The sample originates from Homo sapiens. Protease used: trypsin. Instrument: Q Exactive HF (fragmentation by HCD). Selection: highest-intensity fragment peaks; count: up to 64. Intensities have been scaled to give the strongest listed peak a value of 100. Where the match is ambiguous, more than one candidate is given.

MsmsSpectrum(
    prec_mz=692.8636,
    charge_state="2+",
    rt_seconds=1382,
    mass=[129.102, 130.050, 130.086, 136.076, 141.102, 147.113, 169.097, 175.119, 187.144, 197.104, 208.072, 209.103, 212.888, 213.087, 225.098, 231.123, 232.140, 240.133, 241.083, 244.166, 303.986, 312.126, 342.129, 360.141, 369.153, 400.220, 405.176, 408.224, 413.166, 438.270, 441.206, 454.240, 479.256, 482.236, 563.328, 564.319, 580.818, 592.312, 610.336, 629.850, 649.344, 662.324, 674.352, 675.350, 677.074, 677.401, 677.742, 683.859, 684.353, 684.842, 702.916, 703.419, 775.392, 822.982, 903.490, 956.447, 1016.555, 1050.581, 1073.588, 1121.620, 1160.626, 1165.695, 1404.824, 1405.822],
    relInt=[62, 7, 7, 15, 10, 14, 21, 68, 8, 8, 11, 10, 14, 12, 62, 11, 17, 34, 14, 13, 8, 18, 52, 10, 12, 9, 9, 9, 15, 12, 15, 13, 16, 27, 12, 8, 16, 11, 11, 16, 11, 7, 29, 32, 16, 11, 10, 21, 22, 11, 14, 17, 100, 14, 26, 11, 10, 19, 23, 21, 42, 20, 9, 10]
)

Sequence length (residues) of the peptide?
A total of 12 residues.

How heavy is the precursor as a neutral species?
A neutral mass of 1383.713 Da follows from (m/z − 1.00728) × 2.

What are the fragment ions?
y1 175.119, y6 775.392, y7 903.490, y8 1016.555, y9 1073.588, y10 1160.626, y10^2 580.818, y11^2 649.344, b2 225.098, b3 312.126, b4 369.153, b5 482.236, b6 610.336, b6-18 592.312, a2 197.104, a5 454.240, prec-18^2 683.859, prec-17^2 684.353

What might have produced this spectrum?
SHSGLKPFVC(+57.02)PR (confidence 99%)

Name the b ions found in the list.
b2, b3, b4, b5 and b6.

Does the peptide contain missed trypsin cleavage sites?
None.